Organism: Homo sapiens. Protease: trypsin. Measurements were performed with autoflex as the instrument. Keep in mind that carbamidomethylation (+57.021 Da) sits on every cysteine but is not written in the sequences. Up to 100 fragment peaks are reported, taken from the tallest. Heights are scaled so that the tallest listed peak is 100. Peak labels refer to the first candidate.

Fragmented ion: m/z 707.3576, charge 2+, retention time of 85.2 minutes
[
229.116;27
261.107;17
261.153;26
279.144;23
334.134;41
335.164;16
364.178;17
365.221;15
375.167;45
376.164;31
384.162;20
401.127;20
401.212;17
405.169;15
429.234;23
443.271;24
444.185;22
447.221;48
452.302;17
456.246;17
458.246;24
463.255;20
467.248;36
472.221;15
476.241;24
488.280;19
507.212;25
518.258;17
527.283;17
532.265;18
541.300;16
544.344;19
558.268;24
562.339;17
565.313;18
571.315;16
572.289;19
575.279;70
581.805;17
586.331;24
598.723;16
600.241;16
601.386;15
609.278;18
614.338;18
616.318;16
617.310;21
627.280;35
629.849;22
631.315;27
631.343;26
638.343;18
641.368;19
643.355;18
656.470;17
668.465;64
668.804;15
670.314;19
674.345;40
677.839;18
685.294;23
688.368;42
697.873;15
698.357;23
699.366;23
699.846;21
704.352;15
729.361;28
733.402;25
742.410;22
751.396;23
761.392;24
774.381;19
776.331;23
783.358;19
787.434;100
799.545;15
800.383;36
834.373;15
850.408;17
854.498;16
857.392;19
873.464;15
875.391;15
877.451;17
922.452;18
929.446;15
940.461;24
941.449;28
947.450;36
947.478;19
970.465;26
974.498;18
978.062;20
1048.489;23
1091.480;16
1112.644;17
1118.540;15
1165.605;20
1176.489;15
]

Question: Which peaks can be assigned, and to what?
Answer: y4 (467.248) | y5 (627.280) | b4 (447.221) | b5 (518.258) | b6 (575.279) | b7 (688.368) | b8 (787.434) | b9 (947.478) | y5-H2O (609.278) | b9-H2O (929.446) | p-H2O 2+ (698.357)

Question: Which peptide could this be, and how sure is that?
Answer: LFADAGLVCITSF (high, 99%)